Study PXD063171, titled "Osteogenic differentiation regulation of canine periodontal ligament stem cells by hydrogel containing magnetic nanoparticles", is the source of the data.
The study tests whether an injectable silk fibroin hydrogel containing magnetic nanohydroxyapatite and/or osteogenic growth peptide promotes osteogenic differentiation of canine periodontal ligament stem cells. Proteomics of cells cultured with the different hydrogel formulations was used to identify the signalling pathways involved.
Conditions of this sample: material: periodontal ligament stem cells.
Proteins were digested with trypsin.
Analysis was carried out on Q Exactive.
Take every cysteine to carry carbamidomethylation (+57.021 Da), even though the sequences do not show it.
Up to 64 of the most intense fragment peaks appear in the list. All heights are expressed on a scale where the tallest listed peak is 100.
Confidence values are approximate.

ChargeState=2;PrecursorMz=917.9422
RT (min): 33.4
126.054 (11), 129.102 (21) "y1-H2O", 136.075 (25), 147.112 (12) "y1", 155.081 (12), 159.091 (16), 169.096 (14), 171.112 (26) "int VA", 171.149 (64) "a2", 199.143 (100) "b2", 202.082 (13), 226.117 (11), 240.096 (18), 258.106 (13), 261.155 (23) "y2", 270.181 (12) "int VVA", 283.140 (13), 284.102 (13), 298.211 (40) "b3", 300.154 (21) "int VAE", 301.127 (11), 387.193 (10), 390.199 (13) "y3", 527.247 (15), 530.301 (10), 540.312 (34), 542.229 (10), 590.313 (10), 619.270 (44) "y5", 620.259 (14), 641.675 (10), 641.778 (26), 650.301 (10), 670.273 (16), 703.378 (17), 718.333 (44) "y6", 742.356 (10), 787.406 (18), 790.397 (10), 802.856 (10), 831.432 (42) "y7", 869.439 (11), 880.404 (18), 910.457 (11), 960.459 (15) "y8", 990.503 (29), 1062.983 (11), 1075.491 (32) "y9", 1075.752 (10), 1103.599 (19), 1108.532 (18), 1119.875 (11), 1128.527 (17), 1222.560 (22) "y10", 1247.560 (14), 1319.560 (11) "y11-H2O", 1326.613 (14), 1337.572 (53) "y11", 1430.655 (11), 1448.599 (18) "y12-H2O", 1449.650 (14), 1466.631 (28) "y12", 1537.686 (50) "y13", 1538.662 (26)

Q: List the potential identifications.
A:
  VVVAEN[Deamidated]FDEIVNDENK (0.99)